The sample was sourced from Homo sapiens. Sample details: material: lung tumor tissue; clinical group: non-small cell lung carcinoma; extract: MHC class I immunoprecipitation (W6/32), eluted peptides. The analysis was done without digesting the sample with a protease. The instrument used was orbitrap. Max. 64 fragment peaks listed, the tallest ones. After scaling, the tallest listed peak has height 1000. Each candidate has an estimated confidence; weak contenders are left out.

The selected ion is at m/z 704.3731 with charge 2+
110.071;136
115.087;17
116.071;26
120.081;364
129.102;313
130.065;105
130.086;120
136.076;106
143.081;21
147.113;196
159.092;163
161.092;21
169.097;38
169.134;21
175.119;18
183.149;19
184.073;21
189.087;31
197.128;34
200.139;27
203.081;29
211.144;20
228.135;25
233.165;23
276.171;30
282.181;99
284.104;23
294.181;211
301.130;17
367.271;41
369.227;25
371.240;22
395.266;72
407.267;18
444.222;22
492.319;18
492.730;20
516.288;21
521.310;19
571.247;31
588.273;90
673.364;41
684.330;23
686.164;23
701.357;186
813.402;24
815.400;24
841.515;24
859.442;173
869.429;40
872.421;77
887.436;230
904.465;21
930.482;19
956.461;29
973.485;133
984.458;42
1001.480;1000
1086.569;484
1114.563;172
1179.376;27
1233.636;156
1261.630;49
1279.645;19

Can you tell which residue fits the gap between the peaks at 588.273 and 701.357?
Gap of 113.084 observed, consistent with residue mass 113.084 for leucine or isoleucine (L/I).

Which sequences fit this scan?
STQRDLWNIFK
Reliability: 0.99
Lower-ranked matches: nothing close

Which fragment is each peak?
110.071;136 [?]
115.087;17 [?]
116.071;26 [?]
120.081;364 [F immonium]
129.102;313 [y1-H2O]
130.065;105 [?]
130.086;120 [y1-NH3]
136.076;106 [?]
143.081;21 [?]
147.113;196 [y1]
159.092;163 [W immonium]
161.092;21 [a2]
169.097;38 [?]
169.134;21 [?]
175.119;18 [?]
183.149;19 [?]
184.073;21 [?]
189.087;31 [b2]
197.128;34 [?]
200.139;27 [int. NI-CO]
203.081;29 [?]
211.144;20 [?]
228.135;25 [int. NI]
233.165;23 [?]
276.171;30 [y2-H2O]
282.181;99 [?]
284.104;23 [?]
294.181;211 [y2]
301.130;17 [int. WN]
367.271;41 [?]
369.227;25 [?]
371.240;22 [?]
395.266;72 [?]
407.267;18 [y3]
444.222;22 [b7++]
492.319;18 [?]
492.730;20 [b8-NH3++]
516.288;21 [?]
521.310;19 [y4]
571.247;31 [b5-NH3]
588.273;90 [b5]
673.364;41 [a6]
684.330;23 [b6-NH3]
686.164;23 [?]
701.357;186 [b6]
813.402;24 [?]
815.400;24 [?]
841.515;24 [?]
859.442;173 [a7]
869.429;40 [b7-H2O]
872.421;77 [?]
887.436;230 [b7]
904.465;21 [?]
930.482;19 [?]
956.461;29 [?]
973.485;133 [a8]
984.458;42 [b8-NH3]
1001.480;1000 [b8]
1086.569;484 [a9]
1114.563;172 [b9]
1179.376;27 [?]
1233.636;156 [a10]
1261.630;49 [b10]
1279.645;19 [?]

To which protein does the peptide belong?
L-selectin (SELL, P14151), residues 9 to 19.

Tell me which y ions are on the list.
y1, y2, y3 and y4.

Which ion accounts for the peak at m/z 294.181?
At m/z 294.181 the ion is y2, which denotes the last 2 residues (FK), charge 1+.